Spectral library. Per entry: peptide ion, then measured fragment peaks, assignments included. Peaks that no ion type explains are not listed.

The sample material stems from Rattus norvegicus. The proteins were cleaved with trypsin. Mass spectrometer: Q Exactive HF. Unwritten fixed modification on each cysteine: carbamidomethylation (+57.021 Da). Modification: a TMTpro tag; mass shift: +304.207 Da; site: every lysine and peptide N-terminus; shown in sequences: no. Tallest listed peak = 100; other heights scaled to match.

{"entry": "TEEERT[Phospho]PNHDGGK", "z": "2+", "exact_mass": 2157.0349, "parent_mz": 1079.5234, "MZ": [305.214, 451.319, 565.361, 664.346, 680.389, 793.388, 817.447, 949.486, 1010.525, 1028.543, 1032.526, 1111.578, 1267.682, 1396.721, 1495.706, 2158.038], "i": [18, 7, 56, 9, 14, 9, 16, 12, 14, 59, 100, 6, 9, 13, 45, 53], "assignment": ["whole tag", "y1", "y3", "b3", "y4", "b4", "y5", "b5", "y7-H2O", "y7", "b6-H3PO4", "y8-H3PO4", "y9-H3PO4", "y10-H3PO4", "b10-H3PO4", "precursor"]}
Estimated probability: 99%